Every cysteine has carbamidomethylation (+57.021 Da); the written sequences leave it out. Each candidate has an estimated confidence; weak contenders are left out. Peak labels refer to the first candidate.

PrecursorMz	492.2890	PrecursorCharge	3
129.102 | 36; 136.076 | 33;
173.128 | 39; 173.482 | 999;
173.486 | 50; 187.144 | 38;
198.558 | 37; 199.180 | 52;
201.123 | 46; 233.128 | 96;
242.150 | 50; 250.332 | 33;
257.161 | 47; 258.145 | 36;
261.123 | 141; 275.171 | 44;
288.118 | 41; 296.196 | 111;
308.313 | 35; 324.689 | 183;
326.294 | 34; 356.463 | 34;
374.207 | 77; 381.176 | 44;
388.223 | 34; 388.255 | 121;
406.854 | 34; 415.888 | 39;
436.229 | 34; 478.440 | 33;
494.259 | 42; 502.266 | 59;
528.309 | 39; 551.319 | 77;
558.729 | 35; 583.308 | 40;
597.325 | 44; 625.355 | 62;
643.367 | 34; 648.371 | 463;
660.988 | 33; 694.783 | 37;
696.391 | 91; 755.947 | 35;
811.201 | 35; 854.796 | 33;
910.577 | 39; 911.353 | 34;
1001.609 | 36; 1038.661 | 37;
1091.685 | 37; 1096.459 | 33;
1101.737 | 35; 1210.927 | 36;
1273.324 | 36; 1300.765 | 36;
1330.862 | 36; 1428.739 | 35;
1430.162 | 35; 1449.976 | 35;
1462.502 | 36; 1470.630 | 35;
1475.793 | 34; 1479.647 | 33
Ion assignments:
  275.171 y2
  388.255 y3
  551.319 y4
  648.371 y5
  324.689 y5++
  201.123 b2
  643.367 b6
  129.102 y1-H2O
  257.161 y2-H2O
  258.145 y2-NH3
  296.196 b3-H2O
  625.355 b6-H2O
  696.391 b7-H2O
  173.128 a2
  288.118 int(SEA)
  374.207 int(LPY)
  502.266 int(PYLQ)
  136.076 immonium Y
Peptide matches:
  VTILSEALPYLQK [almost certain]
Modifications: none
Formula: C69H115N15O20
Calculated monoisotopic mass: 1473.8443 Da
Error: +0.6 ppm
Share of listed intensity explained: 36%
From protein: acetylglutamate kinase (CHLRE_01g015000v5, A8HPI1)
Location: 64-76
Protein's organism: Chlamydomonas reinhardtii
Measured neutral mass: 1473.845 Da
Order not fixed by the main ion series: V1-T2, I3-E6, A7-L8, Q12-K13

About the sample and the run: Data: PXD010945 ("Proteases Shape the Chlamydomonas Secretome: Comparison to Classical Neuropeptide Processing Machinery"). The material is from Chlamydomonas reinhardtii. Experimental condition: material: soluble secretome of mating gametes; extract: SDS-PAGE gel slice, tryptic digest. The proteins had been digested by trypsin. Fragmentation by HCD; spectra measured on Orbitrap Fusion.